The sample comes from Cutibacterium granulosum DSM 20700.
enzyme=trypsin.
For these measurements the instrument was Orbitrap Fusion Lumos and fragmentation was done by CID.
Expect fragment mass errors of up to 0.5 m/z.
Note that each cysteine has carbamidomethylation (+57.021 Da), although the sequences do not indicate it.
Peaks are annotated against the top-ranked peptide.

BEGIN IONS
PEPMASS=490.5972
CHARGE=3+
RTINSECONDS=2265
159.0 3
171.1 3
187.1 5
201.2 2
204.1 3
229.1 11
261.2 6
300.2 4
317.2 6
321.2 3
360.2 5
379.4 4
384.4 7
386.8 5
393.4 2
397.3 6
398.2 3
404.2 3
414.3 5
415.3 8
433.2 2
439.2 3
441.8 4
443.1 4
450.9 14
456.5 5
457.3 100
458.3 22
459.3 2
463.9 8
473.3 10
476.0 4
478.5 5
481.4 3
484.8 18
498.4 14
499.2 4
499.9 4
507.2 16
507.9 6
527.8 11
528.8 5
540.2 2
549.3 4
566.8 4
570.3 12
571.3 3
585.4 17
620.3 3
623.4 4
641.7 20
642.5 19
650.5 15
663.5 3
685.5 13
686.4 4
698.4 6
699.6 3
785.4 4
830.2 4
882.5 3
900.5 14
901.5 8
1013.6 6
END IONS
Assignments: [(204.1, "y2"), (261.2, "y3"), (360.2, "y4"), (457.3, "y5"), (229.1, "y5²⁺"), (570.3, "y6"), (685.5, "y7"), (386.8, "y8²⁺"), (650.5, "y13²⁺"), (171.1, "b2"), (321.2, "b6²⁺"), (698.4, "b7"), (785.4, "b8"), (393.4, "b8²⁺"), (900.5, "b9"), (450.9, "b9²⁺"), (1013.6, "b10"), (507.2, "b10²⁺"), (187.1, "y2-NH3"), (623.4, "b6-H2O"), (882.5, "b9-H2O"), (498.4, "b10-H2O²⁺"), (484.8, "precursor-H2O³⁺"), (458.3, "y5 iso1"), (571.3, "y6 iso1"), (686.4, "y7 iso1"), (699.6, "b7 iso1"), (901.5, "b9 iso1")]
Ranking:
* GIGHLYGSDLPVGGK 0.99
Modifications: none | Molecular formula: C66H104N18O20 | Intensity explained: 61% | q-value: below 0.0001 | Measured neutral mass: 1468.770 Da | Residues whose order the peaks leave open: G1-I2, G3-Y6, G14-K15